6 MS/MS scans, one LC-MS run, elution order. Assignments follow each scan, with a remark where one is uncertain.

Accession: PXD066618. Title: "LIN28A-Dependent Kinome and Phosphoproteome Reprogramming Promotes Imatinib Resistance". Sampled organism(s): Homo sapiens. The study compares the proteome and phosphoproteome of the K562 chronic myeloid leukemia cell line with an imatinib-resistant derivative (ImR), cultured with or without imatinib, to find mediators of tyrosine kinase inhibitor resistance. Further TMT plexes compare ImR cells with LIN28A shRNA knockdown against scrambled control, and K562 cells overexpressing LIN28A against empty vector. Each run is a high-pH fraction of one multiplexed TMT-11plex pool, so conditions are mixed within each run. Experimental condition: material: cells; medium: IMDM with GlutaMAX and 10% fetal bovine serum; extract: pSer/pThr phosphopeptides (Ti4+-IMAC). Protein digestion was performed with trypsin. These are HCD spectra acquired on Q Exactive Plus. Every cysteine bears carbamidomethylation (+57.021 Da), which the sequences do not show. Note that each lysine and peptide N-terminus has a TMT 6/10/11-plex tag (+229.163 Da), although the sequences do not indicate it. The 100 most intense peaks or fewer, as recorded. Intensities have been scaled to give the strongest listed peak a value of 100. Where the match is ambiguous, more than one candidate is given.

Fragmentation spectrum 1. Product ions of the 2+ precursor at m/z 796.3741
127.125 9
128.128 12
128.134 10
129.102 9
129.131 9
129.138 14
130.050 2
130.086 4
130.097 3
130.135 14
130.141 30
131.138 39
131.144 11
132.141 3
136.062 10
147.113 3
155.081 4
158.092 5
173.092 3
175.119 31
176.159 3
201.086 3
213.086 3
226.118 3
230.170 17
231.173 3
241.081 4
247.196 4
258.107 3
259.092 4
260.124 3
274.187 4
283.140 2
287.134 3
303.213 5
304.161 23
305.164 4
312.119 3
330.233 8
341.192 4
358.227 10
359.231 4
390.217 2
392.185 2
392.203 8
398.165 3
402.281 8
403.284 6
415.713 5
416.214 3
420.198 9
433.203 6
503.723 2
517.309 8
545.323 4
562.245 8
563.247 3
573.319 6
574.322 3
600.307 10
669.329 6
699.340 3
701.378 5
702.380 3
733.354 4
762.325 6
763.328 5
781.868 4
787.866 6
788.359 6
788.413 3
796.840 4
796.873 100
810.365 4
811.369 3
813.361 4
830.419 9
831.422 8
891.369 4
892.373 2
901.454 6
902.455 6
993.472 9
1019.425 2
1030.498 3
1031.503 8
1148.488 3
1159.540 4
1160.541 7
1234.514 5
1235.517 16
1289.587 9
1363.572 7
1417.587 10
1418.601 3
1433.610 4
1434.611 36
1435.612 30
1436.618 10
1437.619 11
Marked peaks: y1 175.119, y2 304.161, y3 433.203, y4 562.245, y6 762.325, y7 891.369, y8 1019.425, y10 1234.514, b1 358.227, b3 573.319, b4 701.378, b5 830.419, b6 901.454, b7 1030.498, b8 1159.540, y1-NH3 158.092, y2-NH3 287.134, a1 330.233, a3 545.323, prec-NH3++ 787.866, cleaved tag 230.170, tag reporter 127.125, tag reporter 128.128, tag reporter 128.134, tag reporter 129.131, tag reporter 129.138, tag reporter 130.135, tag reporter 130.141, tag reporter 131.138, tag reporter 131.144, tag reporter isotope 132.141, cleaved tag isotope 231.173, y2 isotope 305.164, b1 isotope 359.231, y4 isotope 563.247, b3 isotope 574.322, b4 isotope 702.380, y6 isotope 763.328, b5 isotope 831.422, y7 isotope 892.373, b6 isotope 902.455
Best match: QSQQEAEEEER (near certain)
Source protein: Something about silencing protein 10 (UTP3, Q9NQZ2)

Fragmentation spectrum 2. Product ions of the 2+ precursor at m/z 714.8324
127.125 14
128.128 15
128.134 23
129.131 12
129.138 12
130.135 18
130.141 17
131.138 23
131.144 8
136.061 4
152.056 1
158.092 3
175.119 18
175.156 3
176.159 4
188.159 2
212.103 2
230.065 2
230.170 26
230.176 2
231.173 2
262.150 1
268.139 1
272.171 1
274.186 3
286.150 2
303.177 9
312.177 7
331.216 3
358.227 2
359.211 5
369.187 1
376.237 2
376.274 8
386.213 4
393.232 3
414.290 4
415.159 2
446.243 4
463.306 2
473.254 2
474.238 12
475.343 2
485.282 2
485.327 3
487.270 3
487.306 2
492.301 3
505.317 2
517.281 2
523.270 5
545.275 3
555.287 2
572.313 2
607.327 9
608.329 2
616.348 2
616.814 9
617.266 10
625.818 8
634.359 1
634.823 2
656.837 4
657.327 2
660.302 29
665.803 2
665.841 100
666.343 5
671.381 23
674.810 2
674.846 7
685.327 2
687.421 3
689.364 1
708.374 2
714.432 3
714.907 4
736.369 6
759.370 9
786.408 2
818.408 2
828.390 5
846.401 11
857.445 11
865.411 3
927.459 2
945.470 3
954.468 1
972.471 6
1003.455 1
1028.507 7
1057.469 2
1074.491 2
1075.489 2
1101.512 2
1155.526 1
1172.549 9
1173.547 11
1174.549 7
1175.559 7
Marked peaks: y1 175.119, y2 303.177, b1 359.211, b2 474.238, b3 545.275, b4 660.302, b5 759.370, b6 846.401, b7 945.470, y1-NH3 158.092, y2-NH3 286.150, y3-H3PO4 386.213, y4-H3PO4 485.282, y5-H3PO4 572.313, y6-H3PO4 671.381, y7-H3PO4 786.408, y8-H3PO4 857.445, y9-H3PO4 972.471, b6-H2O 828.390, b7-H2O 927.459, b8-H3PO4 1028.507, a1 331.216, a2 446.243, a3 517.281, a6 818.408, prec-H3PO4++ 665.841, cleaved tag 230.170, tag reporter 127.125, tag reporter 128.128, tag reporter 128.134, tag reporter 129.131, tag reporter 129.138, tag reporter 130.135, tag reporter 130.141, tag reporter 131.138, tag reporter 131.144, cleaved tag isotope 231.173, prec-H3PO4++ isotope 666.343
Best match: EDADVSVT[Phospho]QR (near certain)
Source protein: Fanconi anemia group I protein (FANCI, Q9NVI1)

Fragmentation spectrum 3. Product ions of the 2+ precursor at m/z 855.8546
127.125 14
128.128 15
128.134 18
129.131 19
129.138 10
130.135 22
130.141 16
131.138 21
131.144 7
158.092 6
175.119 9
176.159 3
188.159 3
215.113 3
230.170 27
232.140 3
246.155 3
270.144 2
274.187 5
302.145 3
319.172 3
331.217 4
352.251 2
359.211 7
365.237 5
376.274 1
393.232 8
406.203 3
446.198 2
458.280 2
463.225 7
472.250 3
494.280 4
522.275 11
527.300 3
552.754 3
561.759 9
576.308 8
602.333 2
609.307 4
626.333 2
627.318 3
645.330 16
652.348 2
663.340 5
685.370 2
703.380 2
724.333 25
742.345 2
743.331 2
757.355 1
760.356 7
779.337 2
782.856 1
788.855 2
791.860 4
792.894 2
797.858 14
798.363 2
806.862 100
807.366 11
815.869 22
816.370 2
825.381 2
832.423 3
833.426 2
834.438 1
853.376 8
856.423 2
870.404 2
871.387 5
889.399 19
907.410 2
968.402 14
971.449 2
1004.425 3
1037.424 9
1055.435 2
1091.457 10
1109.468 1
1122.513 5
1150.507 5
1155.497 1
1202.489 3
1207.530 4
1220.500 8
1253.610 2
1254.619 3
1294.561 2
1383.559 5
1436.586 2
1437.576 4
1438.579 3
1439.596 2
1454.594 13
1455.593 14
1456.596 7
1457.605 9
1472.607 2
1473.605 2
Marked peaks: y1 175.119, y2 232.140, y3 319.172, y4 406.203, y5 463.225, y6 576.308, b1 393.232, b2 522.275, b3 609.307, b4 724.333, b5 853.376, b6 968.402, y1-NH3 158.092, y2-NH3 215.113, y3-NH3 302.145, y5-NH3 446.198, y7-H3PO4 645.330, y8-H3PO4 760.356, y9-H3PO4 889.399, y10-H3PO4 1004.425, y11-H3PO4 1091.457, y12-H3PO4 1220.500, b7-H3PO4 1037.424, b8-H3PO4 1150.507, b9-H3PO4 1207.530, b10-H3PO4 1294.561, a1 365.237, a2 494.280, a5 825.381, prec-H3PO4++ 806.862, cleaved tag 230.170, tag reporter 127.125, tag reporter 128.128, tag reporter 128.134, tag reporter 129.131, tag reporter 129.138, tag reporter 130.135, tag reporter 130.141, tag reporter 131.138, tag reporter 131.144, prec-H3PO4++ isotope 807.366
Best match: YESDEDS[Phospho]LGSSGR (near certain)
Source protein: Eukaryotic elongation factor 2 kinase (EEF2K, O00418)

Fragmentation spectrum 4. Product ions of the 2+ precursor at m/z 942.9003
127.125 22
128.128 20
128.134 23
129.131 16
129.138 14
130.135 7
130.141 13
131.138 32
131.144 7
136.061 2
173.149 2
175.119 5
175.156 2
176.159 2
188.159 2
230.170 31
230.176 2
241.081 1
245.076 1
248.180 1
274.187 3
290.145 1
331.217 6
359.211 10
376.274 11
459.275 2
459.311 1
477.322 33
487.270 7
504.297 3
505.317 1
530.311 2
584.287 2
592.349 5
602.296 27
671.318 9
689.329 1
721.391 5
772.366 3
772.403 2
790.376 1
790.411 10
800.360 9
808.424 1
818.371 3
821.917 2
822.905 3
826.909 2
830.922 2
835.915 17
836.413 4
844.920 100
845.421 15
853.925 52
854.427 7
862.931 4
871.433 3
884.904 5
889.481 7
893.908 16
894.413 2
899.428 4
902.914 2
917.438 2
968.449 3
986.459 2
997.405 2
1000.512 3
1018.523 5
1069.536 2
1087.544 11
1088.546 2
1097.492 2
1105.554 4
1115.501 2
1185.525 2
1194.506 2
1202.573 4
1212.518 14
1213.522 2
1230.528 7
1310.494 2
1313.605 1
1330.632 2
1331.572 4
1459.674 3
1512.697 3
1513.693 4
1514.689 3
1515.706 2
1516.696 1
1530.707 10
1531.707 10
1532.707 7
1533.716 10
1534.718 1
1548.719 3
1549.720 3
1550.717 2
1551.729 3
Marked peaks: y1 376.274, y2 477.322, y3 592.349, y4 721.391, b1 359.211, b2 487.270, b3 602.296, b6 997.405, y2-H2O 459.311, y5-H3PO4 790.411, y6-H3PO4 889.481, y7-H3PO4 1018.523, y8-H3PO4 1185.525, b3-H2O 584.287, b4-H3PO4 671.318, b5-H3PO4 800.360, b6-H3PO4 899.428, b9-H3PO4 1310.494, a1 331.217, a2 459.275, prec-H3PO4++ 893.908, cleaved tag 230.170, tag reporter 127.125, tag reporter 128.128, tag reporter 128.134, tag reporter 129.131, tag reporter 129.138, tag reporter 130.135, tag reporter 130.141, tag reporter 131.138, tag reporter 131.144, prec-H3PO4++ isotope 894.413
Best match: EQDS[Phospho]EVS[Phospho]EDTK (near certain)
Source protein: SWI/SNF complex subunit SMARCC1 (SMARCC1, Q92922)

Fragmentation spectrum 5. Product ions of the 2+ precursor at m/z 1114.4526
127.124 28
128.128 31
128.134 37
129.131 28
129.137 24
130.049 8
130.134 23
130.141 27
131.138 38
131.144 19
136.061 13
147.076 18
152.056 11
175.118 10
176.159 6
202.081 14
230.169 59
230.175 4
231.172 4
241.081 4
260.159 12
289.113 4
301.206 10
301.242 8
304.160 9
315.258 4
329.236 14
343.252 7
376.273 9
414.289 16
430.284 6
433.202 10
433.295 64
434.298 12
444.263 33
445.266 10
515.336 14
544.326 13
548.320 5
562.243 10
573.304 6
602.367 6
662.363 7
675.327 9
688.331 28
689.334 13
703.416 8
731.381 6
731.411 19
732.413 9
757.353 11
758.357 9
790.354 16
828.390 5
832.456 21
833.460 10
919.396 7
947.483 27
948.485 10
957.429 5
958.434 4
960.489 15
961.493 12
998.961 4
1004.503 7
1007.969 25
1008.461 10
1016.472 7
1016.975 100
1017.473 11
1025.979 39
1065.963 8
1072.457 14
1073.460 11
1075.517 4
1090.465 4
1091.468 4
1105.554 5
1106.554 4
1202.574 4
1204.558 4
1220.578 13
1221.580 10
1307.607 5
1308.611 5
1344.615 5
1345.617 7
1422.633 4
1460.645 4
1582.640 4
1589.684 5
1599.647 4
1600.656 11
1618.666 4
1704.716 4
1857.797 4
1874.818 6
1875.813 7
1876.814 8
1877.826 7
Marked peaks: y1 376.273, y2 433.295, y3 548.320, y4 662.363, b1 329.236, b2 444.263, b3 573.304, b4 688.331, y5-H3PO4 731.381, y7-H3PO4 960.489, y8-H3PO4 1075.517, y9-H3PO4 1204.558, b5-H3PO4 757.353, b6-H3PO4 828.390, b8-H3PO4 1072.457, a1 301.242, cleaved tag 230.169, tag reporter 127.124, tag reporter 128.128, tag reporter 128.134, tag reporter 129.131, tag reporter 129.137, tag reporter 130.134, tag reporter 130.141, tag reporter 131.138, tag reporter 131.144, cleaved tag isotope 231.172, y2 isotope 434.298, b2 isotope 445.266, b4 isotope 689.334, b5-H3PO4 isotope 758.357, y7-H3PO4 isotope 961.493, b8-H3PO4 isotope 1073.460
Best match: VDEDS[Phospho]AEDTQS[Phospho]NDGK (likely); VDEDS[Phospho]AEDT[Phospho]QSNDGK (long shot)
Source protein: STE20-like serine/threonine-protein kinase (SLK, Q9H2G2)

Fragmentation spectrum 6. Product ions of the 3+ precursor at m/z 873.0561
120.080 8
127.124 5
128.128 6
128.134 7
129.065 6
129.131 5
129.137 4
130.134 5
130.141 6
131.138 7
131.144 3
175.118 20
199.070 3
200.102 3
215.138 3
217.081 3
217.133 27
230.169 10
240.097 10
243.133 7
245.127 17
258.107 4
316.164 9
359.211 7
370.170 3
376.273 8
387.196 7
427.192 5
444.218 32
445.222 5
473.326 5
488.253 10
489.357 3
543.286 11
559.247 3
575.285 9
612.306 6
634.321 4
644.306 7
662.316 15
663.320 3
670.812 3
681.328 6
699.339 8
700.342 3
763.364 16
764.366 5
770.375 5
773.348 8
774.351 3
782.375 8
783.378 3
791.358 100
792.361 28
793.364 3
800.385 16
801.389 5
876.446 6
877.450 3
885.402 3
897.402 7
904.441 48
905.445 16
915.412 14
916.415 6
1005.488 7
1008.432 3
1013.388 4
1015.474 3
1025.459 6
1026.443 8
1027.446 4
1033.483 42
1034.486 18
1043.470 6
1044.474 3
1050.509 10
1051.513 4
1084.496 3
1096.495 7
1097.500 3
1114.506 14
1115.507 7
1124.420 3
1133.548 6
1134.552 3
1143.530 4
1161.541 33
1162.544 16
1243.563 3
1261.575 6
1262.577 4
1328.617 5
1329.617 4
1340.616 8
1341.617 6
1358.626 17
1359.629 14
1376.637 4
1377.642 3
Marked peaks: y1 175.118, y3 387.196, y4 444.218, y5 543.286, y9 1013.388, b1 359.211, b2 488.253, b3 575.285, b4 662.316, b5 791.358, b6 904.441, b7 1033.483, b8 1161.541, y3-NH3 370.170, y4-NH3 427.192, y6-H3PO4 612.306, y7-H3PO4 699.339, y8-H3PO4 800.385, y9-H3PO4 915.412, y10-H3PO4 1043.470, y10-NH3 1124.420, y11-H3PO4 1114.506, y12-H3PO4 1261.575, y13-H3PO4 1358.626, b4-H2O 644.306, b5-H2O 773.348, b7-H2O 1015.474, b8-H2O 1143.530, a4 634.321, a5 763.364, a6 876.446, a7 1005.488, a8 1133.548, int ES-H2O 199.070, int AQ 200.102, int EL-CO 215.138, int ES 217.081, int PF-CO 217.133, int EQ-H2O 240.097, int EL 243.133, int PF 245.127, int EQ 258.107, int PFA 316.164, int PFAQD 559.247, immonium F 120.080, cleaved tag 230.169, tag reporter 127.124, tag reporter 128.128, tag reporter 128.134, tag reporter 129.131, tag reporter 129.137, tag reporter 130.134, tag reporter 130.141, tag reporter 131.138, tag reporter 131.144, y4 isotope 445.222, b4 isotope 663.320, y7-H3PO4 isotope 700.342, a5 isotope 764.366, b5-H2O isotope 774.351, b5 isotope 792.361, b5 2nd isotope 793.364, y8-H3PO4 isotope 801.389, a6 isotope 877.450, b6 isotope 905.445, y9-H3PO4 isotope 916.415, b7 isotope 1034.486, y10-H3PO4 isotope 1044.474, y11-H3PO4 isotope 1115.507, a8 isotope 1134.552, b8 isotope 1162.544, y12-H3PO4 isotope 1262.577, y13-H3PO4 isotope 1359.629
Best match: EESSELEQPFAQDTSS[Phospho]VGPDR (near certain)